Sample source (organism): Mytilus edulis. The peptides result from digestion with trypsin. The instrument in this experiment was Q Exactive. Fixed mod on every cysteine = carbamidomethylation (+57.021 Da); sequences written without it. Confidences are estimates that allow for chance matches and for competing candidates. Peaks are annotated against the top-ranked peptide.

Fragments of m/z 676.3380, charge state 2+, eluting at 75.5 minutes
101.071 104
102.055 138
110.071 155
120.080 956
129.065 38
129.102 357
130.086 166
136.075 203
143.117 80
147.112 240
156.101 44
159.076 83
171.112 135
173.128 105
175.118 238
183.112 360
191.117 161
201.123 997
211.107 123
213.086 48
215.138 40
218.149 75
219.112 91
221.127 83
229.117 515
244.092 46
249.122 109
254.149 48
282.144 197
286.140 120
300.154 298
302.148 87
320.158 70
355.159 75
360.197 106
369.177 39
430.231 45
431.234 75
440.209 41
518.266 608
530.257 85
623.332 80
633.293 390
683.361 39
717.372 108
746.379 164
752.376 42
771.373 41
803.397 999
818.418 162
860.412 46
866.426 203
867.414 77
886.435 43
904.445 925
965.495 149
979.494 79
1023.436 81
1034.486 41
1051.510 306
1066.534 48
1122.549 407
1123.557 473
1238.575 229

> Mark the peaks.
147.112 is y1 +K, 623.332 is y5, 752.376 is y6 +E, 866.426 is y7 +N, 979.494 is y8 +I, 1066.534 is y9 +S, 1238.575 is y11 +GD, 171.112 is b2 +IG, 286.140 is b3 +D, 129.102 is y1-H2O, 130.086 is y1-NH3, 355.159 is b4-H2O, 143.117 is a2, 102.055 is immonium E, 120.080 is immonium F

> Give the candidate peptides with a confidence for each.
IGDSINETEFVK [confident, 99%]
Probably mixed in: EVAFTGLDSAGQR, charge 2, m/z 675.84; its peaks: 175.118 is y1, 229.117 is b2, 300.154 is b3, 360.197 is y3, 431.234 is y4, 518.266 is y5, 633.293 is y6, 746.379 is y7, 803.397 is y8, 904.445 is y9, 1051.510 is y10, 1122.549 is y11